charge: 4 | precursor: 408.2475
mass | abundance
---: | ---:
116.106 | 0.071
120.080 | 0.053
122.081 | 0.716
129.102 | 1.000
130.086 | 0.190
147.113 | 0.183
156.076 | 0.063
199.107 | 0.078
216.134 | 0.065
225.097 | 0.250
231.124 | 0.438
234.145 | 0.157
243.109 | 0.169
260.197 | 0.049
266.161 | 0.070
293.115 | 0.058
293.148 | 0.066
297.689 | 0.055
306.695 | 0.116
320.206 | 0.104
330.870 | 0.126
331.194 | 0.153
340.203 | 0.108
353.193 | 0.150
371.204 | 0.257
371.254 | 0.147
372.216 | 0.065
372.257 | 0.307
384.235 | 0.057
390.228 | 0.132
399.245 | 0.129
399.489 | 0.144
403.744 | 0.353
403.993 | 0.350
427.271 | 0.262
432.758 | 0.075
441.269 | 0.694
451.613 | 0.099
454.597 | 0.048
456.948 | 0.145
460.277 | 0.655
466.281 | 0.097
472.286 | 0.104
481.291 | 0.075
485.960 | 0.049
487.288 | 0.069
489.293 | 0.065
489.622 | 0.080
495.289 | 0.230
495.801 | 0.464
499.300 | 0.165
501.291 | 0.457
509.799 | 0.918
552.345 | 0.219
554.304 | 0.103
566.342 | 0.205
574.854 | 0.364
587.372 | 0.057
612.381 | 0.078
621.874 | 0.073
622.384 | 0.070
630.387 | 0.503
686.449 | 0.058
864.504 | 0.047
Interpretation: RINVRIEHIKHSK [firm, 99%]
Formula: C71H124N26O18
Calculated mass: 1628.9587 Da
Precursor mass error: +1.3 ppm
Bond coverage: 8 of 12
Protein match: Large ribosomal subunit protein eL21 (RPL21, P46778)
Location: 88-100
Measured neutral mass: 1628.961 Da
Fragment ions: y1 +K 147.113, y2 +S 234.145, y3 +H 371.204, y4 +K 499.300, y5 +I 612.381, y5++ 306.695, y8+++ +IEH 331.194, b3 +RIN 384.235, b5++ +VR 320.206, b7++ +IE 441.269, b8++ +H 509.799, b8+++ 340.203, b9++ +I 566.342, b10++ +K 630.387, b11+++ +H 466.281, b12+++ +S 495.289, y1-H2O 129.102, y1-NH3 130.086, y2-H2O 216.134, y3-H2O 353.193, y4-H2O 481.291, y5-H2O++ 297.689, b5-NH3 622.384, b7-NH3 864.504, b7-NH3++ 432.758, b8-NH3++ 501.291, b10-NH3++ 621.874, precursor-H2O++++ 403.744, precursor-NH3++++ 403.993, internal HS 225.097, internal KH 266.161

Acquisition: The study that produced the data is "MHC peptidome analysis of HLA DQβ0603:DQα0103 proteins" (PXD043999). The biological material was derived from Homo sapiens. Sample details: material: EBV-transformed B cell line, HLA-DQ peptidome. No protease digestion was performed before the peptides were measured. The measurements used Q Exactive as the mass spectrometer and HCD for fragmentation.